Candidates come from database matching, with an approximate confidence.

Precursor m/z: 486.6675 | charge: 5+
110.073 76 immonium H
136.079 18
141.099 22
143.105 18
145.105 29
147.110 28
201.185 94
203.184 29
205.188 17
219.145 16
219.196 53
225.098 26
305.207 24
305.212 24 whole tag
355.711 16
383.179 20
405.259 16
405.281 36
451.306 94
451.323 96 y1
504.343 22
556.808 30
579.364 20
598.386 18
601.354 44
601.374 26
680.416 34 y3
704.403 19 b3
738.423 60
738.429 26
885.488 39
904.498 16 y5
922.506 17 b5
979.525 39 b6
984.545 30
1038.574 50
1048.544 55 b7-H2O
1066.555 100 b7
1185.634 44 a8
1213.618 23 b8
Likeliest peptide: [+304.2054]-NREFAGSFVNVSHTQK[+304.2054], confident
Theoretical neutral mass: 2428.3073 Da; Share of listed intensity explained: 37%; Backbone bonds with an ion: 8 of 15; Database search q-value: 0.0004

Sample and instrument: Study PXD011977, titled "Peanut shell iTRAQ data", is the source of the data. This sample is of Arachis hypogaea origin. Sample conditions: run type: fraction series; material: shell; extract: high-pH reversed-phase peptide fraction; itraq channels: mixed treatment conditions. Protease used: trypsin. Recorded on TripleTOF 5600.